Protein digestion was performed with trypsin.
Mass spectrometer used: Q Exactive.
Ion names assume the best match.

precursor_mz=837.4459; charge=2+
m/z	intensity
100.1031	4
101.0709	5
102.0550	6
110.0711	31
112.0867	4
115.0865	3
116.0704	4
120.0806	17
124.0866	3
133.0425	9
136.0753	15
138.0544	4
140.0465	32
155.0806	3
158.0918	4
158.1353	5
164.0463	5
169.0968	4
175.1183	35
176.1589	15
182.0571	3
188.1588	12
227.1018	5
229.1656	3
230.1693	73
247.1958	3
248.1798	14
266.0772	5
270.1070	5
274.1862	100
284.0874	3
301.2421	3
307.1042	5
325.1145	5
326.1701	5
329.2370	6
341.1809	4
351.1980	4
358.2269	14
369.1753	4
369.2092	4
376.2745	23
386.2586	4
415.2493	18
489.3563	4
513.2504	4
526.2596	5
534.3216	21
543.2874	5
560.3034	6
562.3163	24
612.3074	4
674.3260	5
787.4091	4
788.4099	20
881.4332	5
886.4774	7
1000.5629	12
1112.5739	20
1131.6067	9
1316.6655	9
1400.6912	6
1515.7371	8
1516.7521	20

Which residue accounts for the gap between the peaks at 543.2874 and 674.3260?
Here the gap is 131.0386, a match for methionine (M) with its residue mass of 131.0405.

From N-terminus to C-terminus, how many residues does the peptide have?
A total of 13 residues.

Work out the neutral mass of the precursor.
In daltons, 1672.877, from (m/z − 1.00728) × 2.

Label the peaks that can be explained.
101.0709 [imm Q]; 102.0550 [imm E]; 112.0867 [imm R-17]; 120.0806 [imm F]; 155.0806 [internal PG]; 158.0918 [y1-17]; 175.1183 [y1]; 227.1018 [internal PE]; 230.1693 [cleaved tag]; 270.1070 [internal PGD]; 274.1862 [y2]; 326.1701 [internal PEV]; 358.2269 [b1]; 369.1753 [internal PGDV]; 415.2493 [b2]; 526.2596 [y5-17]; 534.3216 [a3]; 543.2874 [y5]; 562.3163 [b3]; 674.3260 [y6]; 787.4091 [y7]; 788.4099 [b5]; 886.4774 [y8]; 1000.5629 [b7]; 1112.5739 [y10]; 1131.6067 [b8]; 1316.6655 [y12]; 1400.6912 [b11]

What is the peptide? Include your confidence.
(+229.16)-QGFPEVIMPGDVR (99%)

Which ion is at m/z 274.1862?
What appears at m/z 274.1862 is y2, namely the last 2 residues (VR), charge 1+.